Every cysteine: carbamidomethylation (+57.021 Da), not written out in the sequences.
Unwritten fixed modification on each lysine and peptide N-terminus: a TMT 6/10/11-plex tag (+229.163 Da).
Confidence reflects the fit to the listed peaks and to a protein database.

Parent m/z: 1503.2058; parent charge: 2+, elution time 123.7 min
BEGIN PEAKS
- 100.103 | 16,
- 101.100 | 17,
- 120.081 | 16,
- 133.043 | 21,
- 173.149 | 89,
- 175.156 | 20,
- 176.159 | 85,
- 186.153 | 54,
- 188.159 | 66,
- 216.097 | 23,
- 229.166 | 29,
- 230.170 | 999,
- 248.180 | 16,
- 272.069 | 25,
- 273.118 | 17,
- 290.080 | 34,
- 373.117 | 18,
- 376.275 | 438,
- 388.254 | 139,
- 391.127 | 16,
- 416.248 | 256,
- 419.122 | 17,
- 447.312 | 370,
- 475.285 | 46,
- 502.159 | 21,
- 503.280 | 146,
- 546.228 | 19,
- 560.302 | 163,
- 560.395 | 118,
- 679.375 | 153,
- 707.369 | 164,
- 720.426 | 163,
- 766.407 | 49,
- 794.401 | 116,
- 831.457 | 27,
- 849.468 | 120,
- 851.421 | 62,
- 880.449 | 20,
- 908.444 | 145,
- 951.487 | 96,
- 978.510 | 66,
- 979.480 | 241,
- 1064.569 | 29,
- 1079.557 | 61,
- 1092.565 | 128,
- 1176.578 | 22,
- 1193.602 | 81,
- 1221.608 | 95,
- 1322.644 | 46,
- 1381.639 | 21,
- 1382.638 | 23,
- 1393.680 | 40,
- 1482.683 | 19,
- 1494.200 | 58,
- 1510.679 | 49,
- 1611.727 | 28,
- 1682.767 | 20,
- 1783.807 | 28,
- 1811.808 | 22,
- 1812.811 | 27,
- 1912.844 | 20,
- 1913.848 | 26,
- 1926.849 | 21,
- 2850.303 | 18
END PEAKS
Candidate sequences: {"WSGFSGGAIECETAENTEECIAK selected as M+1": "fairly high, 90%"}
Modified residues: only the fixed ones
Chemical formula: C122[13C]8H200N30[15N]2O45S2
Calculated mass: 3003.3996 Da
Protein match: Serotransferrin (TF, Q29443)
Position in protein: 380-402
Protein's organism: Bos taurus
Assigned peaks:
BEGIN PEAKS
- 100.103 | 16 "?",
- 101.100 | 17 "?",
- 120.081 | 16 "imm(F)",
- 133.043 | 21 "imm(C(cam))",
- 173.149 | 89 "?",
- 175.156 | 20 "?",
- 176.159 | 85 "?",
- 186.153 | 54 "?",
- 188.159 | 66 "?",
- 216.097 | 23 "internal-NT",
- 229.166 | 29 "?",
- 230.170 | 999 "whole tag",
- 248.180 | 16 "?",
- 272.069 | 25 "internal-EC-H2O",
- 273.118 | 17 "internal-SGGA",
- 290.080 | 34 "internal-EC",
- 373.117 | 18 "internal-CET-H2O",
- 376.275 | 438 "y1",
- 388.254 | 139 "a1",
- 391.127 | 16 "internal-CET",
- 416.248 | 256 "b1",
- 419.122 | 17 "internal-ECE",
- 447.312 | 370 "y2",
- 475.285 | 46 "a2",
- 502.159 | 21 "?",
- 503.280 | 146 "b2",
- 546.228 | 19 "?",
- 560.302 | 163 "b3",
- 560.395 | 118 "y3",
- 679.375 | 153 "a4",
- 707.369 | 164 "b4",
- 720.426 | 163 "y4",
- 766.407 | 49 "a5",
- 794.401 | 116 "b5",
- 831.457 | 27 "y5-H2O",
- 849.468 | 120 "y5",
- 851.421 | 62 "b6",
- 880.449 | 20 "a7",
- 908.444 | 145 "b7",
- 951.487 | 96 "a8",
- 978.510 | 66 "y6",
- 979.480 | 241 "b8",
- 1064.569 | 29 "a9",
- 1079.557 | 61 "y7",
- 1092.565 | 128 "b9",
- 1176.578 | 22 "y8-NH3",
- 1193.602 | 81 "y8",
- 1221.608 | 95 "b10",
- 1322.644 | 46 "y9",
- 1381.639 | 21 "b11",
- 1382.638 | 23 "b11 iso1",
- 1393.680 | 40 "y10",
- 1482.683 | 19 "a12",
- 1494.200 | 58 "precursor-NH3²⁺",
- 1510.679 | 49 "b12",
- 1611.727 | 28 "b13",
- 1682.767 | 20 "b14",
- 1783.807 | 28 "y13",
- 1811.808 | 22 "b15",
- 1812.811 | 27 "b15 iso1",
- 1912.844 | 20 "y14",
- 1913.848 | 26 "y14 iso1",
- 1926.849 | 21 "?",
- 2850.303 | 18 "?"
END PEAKS

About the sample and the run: The sample comes from Mus musculus. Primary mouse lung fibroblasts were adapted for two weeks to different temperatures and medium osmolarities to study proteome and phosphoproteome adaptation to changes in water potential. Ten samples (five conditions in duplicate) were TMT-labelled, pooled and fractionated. Experimental condition: material: primary lung fibroblasts; tmt channels: control, hypoosmotic, hyperosmotic, low temperature, high temperature (duplicates) mixed in one run. enzyme=trypsin. The measurements used Q Exactive as the mass spectrometer and HCD for fragmentation.